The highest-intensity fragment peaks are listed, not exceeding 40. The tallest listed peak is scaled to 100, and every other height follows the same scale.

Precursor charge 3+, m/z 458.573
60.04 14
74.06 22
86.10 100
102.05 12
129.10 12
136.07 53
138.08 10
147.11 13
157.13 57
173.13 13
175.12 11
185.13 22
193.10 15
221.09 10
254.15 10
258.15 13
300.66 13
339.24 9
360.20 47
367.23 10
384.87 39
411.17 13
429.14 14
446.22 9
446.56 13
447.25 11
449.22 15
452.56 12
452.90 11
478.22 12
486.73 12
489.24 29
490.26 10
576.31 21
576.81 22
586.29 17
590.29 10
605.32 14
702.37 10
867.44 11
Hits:
* LASIGLDNTEANR | fairly confident, 90%
Chemical formula: C56H96N18O22; Intensity explained: 53%; From protein: Fructose-bisphosphate aldolase (L484_025843, W9R2N5); Protein positions: 75-87; Observed mass: 1372.697 Da
Peaks accounted for: 86.10 is imm L/I, 157.13 is a2, 360.20 is y3, 489.24 is y4, 74.06 is imm T, 185.13 is b2, 586.29 is y11-H2O²⁺, 60.04 is imm S, 258.15 is internal-SIG, 486.73 is y9-NH3²⁺, 102.05 is imm E, 867.44 is b9-H2O, 452.90 is precursor-NH3³⁺, 175.12 is y1, 254.15 is b3-H2O, 367.23 is b4-H2O, 590.29 is y5

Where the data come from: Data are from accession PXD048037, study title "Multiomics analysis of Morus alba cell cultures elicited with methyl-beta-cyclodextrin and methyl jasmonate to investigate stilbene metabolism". Taxon: Morus alba. Lyophilized cells washed, phenol protein extraction, methanol/ammonium acetate precipitation, trypsin digestion, C18 cleanup; Agilent 1290 UHPLC with AdvanceBio Peptide mapping column, 3-40% ACN gradient, 6550 iFunnel Q-TOF, Auto MS/MS top 20, label-free. Sample details: material: suspension culture cells; extract: total protein, phenol extraction, tryptic digest; time: 48 h. The sample was digested using trypsin. The instrument in this experiment was 6550 iFunnel Q-TOF LC/MS; ions were fragmented by CID.